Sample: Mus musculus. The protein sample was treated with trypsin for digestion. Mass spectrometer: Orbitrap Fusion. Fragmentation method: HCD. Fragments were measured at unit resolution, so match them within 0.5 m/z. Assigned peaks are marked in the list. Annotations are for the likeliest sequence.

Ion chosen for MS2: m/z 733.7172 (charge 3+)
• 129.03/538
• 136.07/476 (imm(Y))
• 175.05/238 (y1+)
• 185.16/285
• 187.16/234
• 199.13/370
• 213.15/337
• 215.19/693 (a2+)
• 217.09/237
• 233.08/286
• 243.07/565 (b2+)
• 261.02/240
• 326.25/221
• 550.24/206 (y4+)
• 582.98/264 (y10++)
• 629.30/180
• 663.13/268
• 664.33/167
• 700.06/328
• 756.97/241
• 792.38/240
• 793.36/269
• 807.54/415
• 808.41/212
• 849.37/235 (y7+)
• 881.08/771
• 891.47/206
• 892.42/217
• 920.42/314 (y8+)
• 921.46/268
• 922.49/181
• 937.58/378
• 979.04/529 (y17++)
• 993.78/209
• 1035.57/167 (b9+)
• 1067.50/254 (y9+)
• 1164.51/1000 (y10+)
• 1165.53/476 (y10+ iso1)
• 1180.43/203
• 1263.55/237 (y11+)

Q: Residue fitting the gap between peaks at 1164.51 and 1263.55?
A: The gap equals 99.04 and corresponds to valine (V), which has a residue mass of 99.07.

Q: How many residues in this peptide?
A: The peptide is 19 residues long.

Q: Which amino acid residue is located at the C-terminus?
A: Arginine, written R.

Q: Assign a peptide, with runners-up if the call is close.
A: {"LESESVYKVPFADALDLFR": "99%"}

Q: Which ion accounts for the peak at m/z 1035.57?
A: Identity of m/z 1035.57: b9+ - the first 9 residues (LESESVYKV), charge 1+.